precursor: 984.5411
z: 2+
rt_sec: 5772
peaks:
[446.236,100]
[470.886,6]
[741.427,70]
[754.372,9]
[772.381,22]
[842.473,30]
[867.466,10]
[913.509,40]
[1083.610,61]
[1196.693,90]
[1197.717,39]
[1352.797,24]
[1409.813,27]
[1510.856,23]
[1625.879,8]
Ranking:
1. ALSADTGGVLVAATPVVPSSR (secure, 99%)
Molecular formula: C85H146N24O29 | Bonds covered: 10 of 20 | Protein: Pherophorin domain-containing protein (CHLRE_11g468362v5, A0A2K3D850) | Neutral mass: 1967.068 Da
Labelled peaks:
446.236  y4
741.427  y7
754.372  b9-H2O
772.381  b9
842.473  y8
867.466  b10-H2O
913.509  y9
1083.610  y11
1196.693  y12
1352.797  y14
1409.813  y15
1510.856  y16
1625.879  y17

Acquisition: The sample derives from Chlamydomonas reinhardtii. Recorded for this sample: material: soluble secretome of mating gametes; extract: SDS-PAGE gel slice, tryptic digest. Protease used: trypsin. Instrument of acquisition: Orbitrap Fusion.